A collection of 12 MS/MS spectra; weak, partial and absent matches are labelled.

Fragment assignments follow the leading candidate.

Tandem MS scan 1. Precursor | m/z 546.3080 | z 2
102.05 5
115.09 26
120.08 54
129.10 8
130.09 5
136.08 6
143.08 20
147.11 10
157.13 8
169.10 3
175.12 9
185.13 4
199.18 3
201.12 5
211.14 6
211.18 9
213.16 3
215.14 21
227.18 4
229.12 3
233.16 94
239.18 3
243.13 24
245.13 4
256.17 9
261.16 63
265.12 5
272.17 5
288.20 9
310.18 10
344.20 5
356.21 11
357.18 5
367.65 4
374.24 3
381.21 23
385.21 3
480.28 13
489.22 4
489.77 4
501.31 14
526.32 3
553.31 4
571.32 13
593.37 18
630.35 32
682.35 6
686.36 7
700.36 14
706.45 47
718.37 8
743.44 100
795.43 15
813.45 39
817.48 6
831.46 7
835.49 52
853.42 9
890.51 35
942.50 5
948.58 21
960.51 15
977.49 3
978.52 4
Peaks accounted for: 147.11 [y1], 261.16 [y2], 978.52 [y8], 489.77 [y8++], 227.18 [b2], 374.24 [b3], 718.37 [b6], 831.46 [b7], 129.10 [y1-H2O], 130.09 [y1-NH3], 960.51 [y8-H2O], 571.32 [b5-H2O], 700.36 [b6-H2O], 813.45 [b7-H2O], 199.18 [a2], 357.18 [internal NEL], 102.05 [immonium E], 120.08 [immonium F]
Best match: LLFTNELNK
Est. probability: 0.40
Alternatives: LIFTNELNK (confidence 0.40); another sequence or form (confidence 0.20)
Mass alone cannot separate the I and L versions.

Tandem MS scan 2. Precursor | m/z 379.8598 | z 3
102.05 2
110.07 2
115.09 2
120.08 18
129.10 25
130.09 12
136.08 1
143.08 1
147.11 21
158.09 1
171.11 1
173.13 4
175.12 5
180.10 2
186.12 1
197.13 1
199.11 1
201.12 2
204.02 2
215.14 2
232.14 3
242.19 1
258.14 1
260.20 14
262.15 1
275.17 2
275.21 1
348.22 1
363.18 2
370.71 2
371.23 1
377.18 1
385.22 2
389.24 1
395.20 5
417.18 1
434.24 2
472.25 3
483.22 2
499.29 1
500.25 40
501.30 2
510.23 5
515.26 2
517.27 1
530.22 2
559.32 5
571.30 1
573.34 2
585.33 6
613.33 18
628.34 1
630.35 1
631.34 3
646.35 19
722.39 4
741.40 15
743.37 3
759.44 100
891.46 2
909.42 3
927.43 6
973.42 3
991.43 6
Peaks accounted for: 175.12 [y1], 232.14 [y2], 395.20 [y3], 510.23 [y4], 377.18 [y6++], 385.22 [b3], 500.25 [b4], 628.34 [b5], 743.37 [b6], 158.09 [y1-NH3], 483.22 [b4-NH3], 363.18 [b6-H2O++], 472.25 [a4], 136.08 [immonium Y]
Best match: LRDDKDYGR
Est. probability: 0.99
Alternatives: none close
Mods: none
Bond coverage: 6 of 8

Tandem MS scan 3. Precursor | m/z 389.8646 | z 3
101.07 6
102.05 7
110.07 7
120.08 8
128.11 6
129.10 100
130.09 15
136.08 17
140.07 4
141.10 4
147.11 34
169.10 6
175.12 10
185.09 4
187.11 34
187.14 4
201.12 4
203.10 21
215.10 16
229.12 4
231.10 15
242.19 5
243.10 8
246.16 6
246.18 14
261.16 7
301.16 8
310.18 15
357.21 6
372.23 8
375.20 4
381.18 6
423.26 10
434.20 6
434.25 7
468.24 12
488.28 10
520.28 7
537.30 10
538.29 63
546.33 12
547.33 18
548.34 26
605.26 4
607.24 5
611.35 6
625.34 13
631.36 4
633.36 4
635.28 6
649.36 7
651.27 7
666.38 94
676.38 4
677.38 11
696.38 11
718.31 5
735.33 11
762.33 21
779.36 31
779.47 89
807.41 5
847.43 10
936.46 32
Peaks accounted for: 175.12 [y1], 246.16 [y2], 375.20 [y3], 488.28 [y4], 625.34 [y5], 696.38 [y6], 215.10 [b2], 807.41 [y7-H2O], 936.46 [y8-NH3], 468.24 [y8-H2O++], 187.11 [a2], 101.07 [immonium Q], 102.05 [immonium E], 110.07 [immonium H]
Best match: DVQEAHLEAR
Est. probability: 0.99
Alternatives: none close
Mods: none
Bond coverage: 7 of 9

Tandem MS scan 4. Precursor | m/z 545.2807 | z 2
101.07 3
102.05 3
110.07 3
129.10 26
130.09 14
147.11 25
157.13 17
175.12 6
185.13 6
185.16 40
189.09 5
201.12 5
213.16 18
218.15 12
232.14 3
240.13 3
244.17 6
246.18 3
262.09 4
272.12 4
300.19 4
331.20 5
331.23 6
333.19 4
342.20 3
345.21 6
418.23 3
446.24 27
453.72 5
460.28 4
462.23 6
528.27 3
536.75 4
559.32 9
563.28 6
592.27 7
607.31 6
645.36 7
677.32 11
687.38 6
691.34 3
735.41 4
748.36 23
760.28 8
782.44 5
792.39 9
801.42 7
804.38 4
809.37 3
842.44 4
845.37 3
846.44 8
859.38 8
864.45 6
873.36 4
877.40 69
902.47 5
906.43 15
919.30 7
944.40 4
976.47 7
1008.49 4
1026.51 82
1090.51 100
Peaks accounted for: 175.12 [y1], 232.14 [y2], 333.19 [y3], 462.23 [y4], 563.28 [y5], 677.32 [y6], 748.36 [y7], 877.40 [y8], 976.47 [y9], 213.16 [b2], 342.20 [b3], 859.38 [y8-H2O], 185.16 [a2], 102.05 [immonium E]
Best match: LVEANTETGR
Est. probability: 0.99
Alternatives: none close
Mods: none
Bond coverage: 9 of 9

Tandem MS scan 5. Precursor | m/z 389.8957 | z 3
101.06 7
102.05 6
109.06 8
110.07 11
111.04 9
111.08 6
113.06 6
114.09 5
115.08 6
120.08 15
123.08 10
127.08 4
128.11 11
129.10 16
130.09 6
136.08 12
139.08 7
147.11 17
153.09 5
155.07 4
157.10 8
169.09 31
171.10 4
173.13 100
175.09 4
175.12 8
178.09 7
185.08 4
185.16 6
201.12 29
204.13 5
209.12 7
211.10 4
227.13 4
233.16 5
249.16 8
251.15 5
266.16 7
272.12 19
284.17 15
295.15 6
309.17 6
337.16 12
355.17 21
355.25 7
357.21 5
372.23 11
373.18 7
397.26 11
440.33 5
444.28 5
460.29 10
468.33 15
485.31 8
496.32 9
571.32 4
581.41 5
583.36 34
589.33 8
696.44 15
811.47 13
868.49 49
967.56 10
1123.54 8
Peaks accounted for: 147.11 [y1], 284.17 [y2], 397.26 [y3], 496.32 [y4], 583.36 [y5], 696.44 [y6], 811.47 [y7], 868.49 [y8], 967.56 [y9], 201.12 [b2], 357.21 [b4], 129.10 [y1-H2O], 130.09 [y1-NH3], 266.16 [y2-H2O], 173.13 [a2], 157.10 [internal VG], 251.15 [internal LH], 272.12 [internal VGD], 110.07 [immonium H]
Best match: SLVGDISVLHK
Est. probability: 0.99
Alternatives: none close
Mods: none
Bond coverage: 9 of 10

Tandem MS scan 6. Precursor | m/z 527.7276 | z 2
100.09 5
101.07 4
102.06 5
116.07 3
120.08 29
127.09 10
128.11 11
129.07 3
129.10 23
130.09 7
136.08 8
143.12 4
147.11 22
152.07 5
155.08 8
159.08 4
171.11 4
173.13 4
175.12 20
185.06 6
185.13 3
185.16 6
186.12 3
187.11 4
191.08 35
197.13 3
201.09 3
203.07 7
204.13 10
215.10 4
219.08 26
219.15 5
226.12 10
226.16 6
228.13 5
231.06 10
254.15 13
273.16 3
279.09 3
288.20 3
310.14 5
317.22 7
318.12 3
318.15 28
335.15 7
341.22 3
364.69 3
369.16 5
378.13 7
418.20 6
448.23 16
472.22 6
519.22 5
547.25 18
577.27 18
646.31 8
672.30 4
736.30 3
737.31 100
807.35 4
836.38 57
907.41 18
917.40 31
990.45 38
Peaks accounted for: 175.12 [y1], 335.15 [y2], 448.23 [y3], 577.27 [y4], 737.31 [y5], 369.16 [y5++], 836.38 [y6], 907.41 [y7], 219.08 [b2], 318.15 [b3], 318.12 [y2-NH3], 155.08 [b2-CH4SO], 254.15 [b3-CH4SO], 191.08 [a2], 519.22 [p-NH3++], 143.12 [internal AV-CO], 171.11 [internal AV], 102.06 [immonium E]
Best match: M[Oxidation]AVC[Carbamidomethyl]ELC[Carbamidomethyl]R
Est. probability: 0.99
Alternatives: none close
Mods: oxidation on M1, carbamidomethylation on C4 and carbamidomethylation on C7
Bond coverage: 7 of 7

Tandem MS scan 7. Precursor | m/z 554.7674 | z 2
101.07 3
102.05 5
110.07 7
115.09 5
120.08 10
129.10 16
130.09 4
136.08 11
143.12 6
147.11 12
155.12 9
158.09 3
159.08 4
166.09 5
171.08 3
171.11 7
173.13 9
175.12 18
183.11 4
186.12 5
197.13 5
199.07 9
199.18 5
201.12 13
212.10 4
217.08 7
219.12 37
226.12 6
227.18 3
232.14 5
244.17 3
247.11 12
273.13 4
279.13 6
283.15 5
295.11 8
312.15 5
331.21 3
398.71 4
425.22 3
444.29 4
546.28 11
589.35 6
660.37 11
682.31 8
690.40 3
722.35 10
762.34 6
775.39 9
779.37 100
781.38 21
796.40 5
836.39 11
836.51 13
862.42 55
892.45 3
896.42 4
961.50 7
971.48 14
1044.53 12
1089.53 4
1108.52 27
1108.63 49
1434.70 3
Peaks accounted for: 175.12 [y1], 232.14 [y2], 331.21 [y3], 444.29 [y4], 660.37 [y6], 775.39 [y7], 862.42 [y8], 961.50 [y9], 247.11 [b2], 158.09 [y1-NH3], 183.11 [b2-CH4SO], 219.12 [a2], 102.05 [immonium E]
Best match: M[Oxidation]VSDSELVGR
Est. probability: 0.99
Alternatives: none close
Mods: oxidation on M1
Bond coverage: 8 of 9

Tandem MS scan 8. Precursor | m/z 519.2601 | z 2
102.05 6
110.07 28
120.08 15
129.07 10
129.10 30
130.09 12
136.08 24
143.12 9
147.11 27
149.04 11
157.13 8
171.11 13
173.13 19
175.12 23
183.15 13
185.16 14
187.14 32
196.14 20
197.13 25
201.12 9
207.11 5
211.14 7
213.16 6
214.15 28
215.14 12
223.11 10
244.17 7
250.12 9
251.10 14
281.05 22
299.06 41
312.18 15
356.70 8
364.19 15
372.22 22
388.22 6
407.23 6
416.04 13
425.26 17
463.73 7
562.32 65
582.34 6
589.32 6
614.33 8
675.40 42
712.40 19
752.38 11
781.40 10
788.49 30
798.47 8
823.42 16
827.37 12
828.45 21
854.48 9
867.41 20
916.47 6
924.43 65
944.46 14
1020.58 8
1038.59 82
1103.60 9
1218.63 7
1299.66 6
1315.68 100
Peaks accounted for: 147.11 [y1], 589.32 [y5], 752.38 [y6], 867.41 [y7], 924.43 [y8], 171.11 [b2], 129.10 [y1-H2O], 130.09 [y1-NH3], 143.12 [a2], 136.08 [immonium Y]
Best match: LGDYDDLVK
Est. probability: 0.99
Alternatives: none close
Mods: none
Bond coverage: 5 of 8

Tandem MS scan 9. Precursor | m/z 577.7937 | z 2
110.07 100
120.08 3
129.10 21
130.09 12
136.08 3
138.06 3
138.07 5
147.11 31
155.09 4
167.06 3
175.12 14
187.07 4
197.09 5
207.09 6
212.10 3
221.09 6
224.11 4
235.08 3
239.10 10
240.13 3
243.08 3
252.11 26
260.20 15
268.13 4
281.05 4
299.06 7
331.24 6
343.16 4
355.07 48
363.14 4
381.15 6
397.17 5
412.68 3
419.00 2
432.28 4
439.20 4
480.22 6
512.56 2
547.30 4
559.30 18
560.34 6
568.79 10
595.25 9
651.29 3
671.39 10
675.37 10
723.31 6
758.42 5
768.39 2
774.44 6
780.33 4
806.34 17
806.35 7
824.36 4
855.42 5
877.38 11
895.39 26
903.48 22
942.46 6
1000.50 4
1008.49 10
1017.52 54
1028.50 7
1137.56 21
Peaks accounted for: 147.11 [y1], 260.20 [y2], 331.24 [y3], 432.28 [y4], 560.34 [y5], 675.37 [y6], 774.44 [y7], 903.48 [y8], 1017.52 [y9], 252.11 [b2], 381.15 [b3], 480.22 [b4], 595.25 [b5], 723.31 [b6], 824.36 [b7], 412.68 [b7++], 895.39 [b8], 1008.49 [b9], 129.10 [y1-H2O], 130.09 [y1-NH3], 1000.50 [y9-NH3], 235.08 [b2-NH3], 363.14 [b3-H2O], 806.34 [b7-H2O], 877.38 [b8-H2O], 439.20 [b8-H2O++], 224.11 [a2], 568.79 [p-H2O++], 343.16 [internal NEV], 110.07 [immonium H]
Best match: HNEVDQTALK
Est. probability: 0.99
Alternatives: none close
Mods: none
Bond coverage: 9 of 9

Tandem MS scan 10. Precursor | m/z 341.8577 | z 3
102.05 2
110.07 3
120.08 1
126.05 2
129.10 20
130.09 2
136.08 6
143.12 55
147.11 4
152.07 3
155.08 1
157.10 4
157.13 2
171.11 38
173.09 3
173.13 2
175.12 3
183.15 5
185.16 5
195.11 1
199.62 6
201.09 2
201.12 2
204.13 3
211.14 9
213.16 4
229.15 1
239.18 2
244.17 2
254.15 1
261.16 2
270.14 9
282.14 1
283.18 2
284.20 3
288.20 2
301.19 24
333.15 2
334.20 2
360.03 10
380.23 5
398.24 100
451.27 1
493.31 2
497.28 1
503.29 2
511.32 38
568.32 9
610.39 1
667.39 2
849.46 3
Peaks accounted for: 147.11 [y1], 204.13 [y2], 261.16 [y3], 497.28 [y5], 568.32 [y6], 667.39 [y7], 334.20 [y7++], 157.10 [b2], 130.09 [y1-NH3], 849.46 [y9-H2O], 129.10 [a2], 102.05 [immonium E], 110.07 [immonium H]
Best match: GVEAVAVHGGK
Est. probability: 0.90
Alternatives: none close
Mods: none
Bond coverage: 7 of 10

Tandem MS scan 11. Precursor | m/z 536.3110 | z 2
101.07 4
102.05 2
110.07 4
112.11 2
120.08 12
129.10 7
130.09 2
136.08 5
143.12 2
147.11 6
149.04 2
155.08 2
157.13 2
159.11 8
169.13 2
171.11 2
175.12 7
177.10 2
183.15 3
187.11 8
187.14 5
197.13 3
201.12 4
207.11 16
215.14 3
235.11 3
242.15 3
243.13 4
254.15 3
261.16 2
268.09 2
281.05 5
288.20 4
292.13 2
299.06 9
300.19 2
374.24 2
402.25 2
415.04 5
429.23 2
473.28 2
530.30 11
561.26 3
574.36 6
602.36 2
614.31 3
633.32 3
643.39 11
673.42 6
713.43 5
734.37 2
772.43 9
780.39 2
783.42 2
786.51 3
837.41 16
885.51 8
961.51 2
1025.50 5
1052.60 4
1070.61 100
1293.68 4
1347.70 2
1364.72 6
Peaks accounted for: 175.12 [y1], 402.25 [y4], 473.28 [y5], 530.30 [y6], 643.39 [y7], 772.43 [y8], 885.51 [y9], 187.11 [b2], 300.19 [b3], 429.23 [b4], 159.11 [a2], 102.05 [immonium E]
Best match: SVLELGAGIGR
Est. probability: 0.99
Alternatives: none close
Mods: none
Bond coverage: 7 of 10

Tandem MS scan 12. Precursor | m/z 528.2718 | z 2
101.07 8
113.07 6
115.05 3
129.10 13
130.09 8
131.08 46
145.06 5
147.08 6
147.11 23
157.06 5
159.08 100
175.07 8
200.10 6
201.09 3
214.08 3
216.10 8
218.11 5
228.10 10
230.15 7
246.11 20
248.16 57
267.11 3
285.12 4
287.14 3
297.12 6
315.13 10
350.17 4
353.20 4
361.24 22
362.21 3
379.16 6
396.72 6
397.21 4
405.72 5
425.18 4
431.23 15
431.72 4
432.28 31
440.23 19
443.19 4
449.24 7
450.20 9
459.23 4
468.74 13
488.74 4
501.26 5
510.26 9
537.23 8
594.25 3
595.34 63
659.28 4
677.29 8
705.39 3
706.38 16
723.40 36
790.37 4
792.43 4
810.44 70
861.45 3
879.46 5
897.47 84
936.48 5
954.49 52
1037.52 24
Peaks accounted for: 147.11 [y1], 248.16 [y2], 361.24 [y3], 432.28 [y4], 595.34 [y5], 723.40 [y6], 362.21 [y6++], 810.44 [y7], 405.72 [y7++], 897.47 [y8], 449.24 [y8++], 954.49 [y9], 159.08 [b2], 246.11 [b3], 129.10 [y1-H2O], 130.09 [y1-NH3], 230.15 [y2-H2O], 705.39 [y6-H2O], 706.38 [y6-NH3], 353.20 [y6-H2O++], 792.43 [y7-H2O], 396.72 [y7-H2O++], 397.21 [y7-NH3++], 879.46 [y8-H2O], 440.23 [y8-H2O++], 936.48 [y9-H2O], 468.74 [y9-H2O++], 228.10 [b3-H2O], 315.13 [b4-H2O], 443.19 [b5-H2O], 677.29 [b7-H2O], 790.37 [b8-H2O], 131.08 [a2], 218.11 [a3], 145.06 [internal GS], 147.08 [internal SS-CO], 157.06 [internal SS-H2O], 175.07 [internal SS], 216.10 [internal SQ], 379.16 [internal SQY], 450.20 [internal SQYA], 101.07 [immonium Q]
Best match: TGSSQYAITK
Est. probability: 0.99
Alternatives: none close
Mods: none
Bond coverage: 9 of 9

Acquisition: This sample is of Nicotiana benthamiana origin. Proteolysis was carried out with trypsin. Processing: isotope clusters collapsed and converted to charge 1; other peaks left as measured.